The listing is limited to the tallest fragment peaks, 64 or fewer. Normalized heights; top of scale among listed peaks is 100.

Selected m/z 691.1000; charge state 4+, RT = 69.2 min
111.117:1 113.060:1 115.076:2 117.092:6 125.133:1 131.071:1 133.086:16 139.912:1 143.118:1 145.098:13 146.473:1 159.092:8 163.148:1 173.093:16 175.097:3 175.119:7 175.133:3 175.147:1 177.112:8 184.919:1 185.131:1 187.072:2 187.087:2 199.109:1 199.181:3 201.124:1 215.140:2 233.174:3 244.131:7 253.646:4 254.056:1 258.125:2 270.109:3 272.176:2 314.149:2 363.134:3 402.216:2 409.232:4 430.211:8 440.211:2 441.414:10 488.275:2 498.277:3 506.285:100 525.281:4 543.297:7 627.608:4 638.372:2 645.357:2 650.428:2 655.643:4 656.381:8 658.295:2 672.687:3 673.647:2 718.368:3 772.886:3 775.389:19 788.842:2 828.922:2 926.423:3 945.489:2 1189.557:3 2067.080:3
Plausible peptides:
#1 TAAWLLTM[+15.9949]NAQLLEDEGLGPDPPHR	99%
PTMs: oxidation on M8 | Chemical formula: C121H189N33O39S | Error: +6.1 ppm | Protein's organism: Homo sapiens | Order not fixed by the main ion series: T1-A2, T7-Q11, D15-E16, G17-L18, P20-D21, P23-H24
Peaks accounted for:
145.10,a2
159.09,immonium W
173.09,b2
175.12,y1
187.07,internal EG
215.14,internal LT
244.13,b3
253.65,y4++
258.13,internal AW
270.11,internal GPD
314.15,internal NAQ
363.13,internal TM[+15.9949]N
402.22,a4
409.23,y3
430.21,b4
440.21,y12+++
488.28,y4-H2O
506.29,y4
525.28,b5-H2O
543.30,b5
638.37,b6-H2O
656.38,b6
718.37,y6
772.89,y14++
775.39,y7
945.49,y9
1189.56,y11

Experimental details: The sample originates from Homo sapiens. Digest: trypsin. Dissociation method: HCD.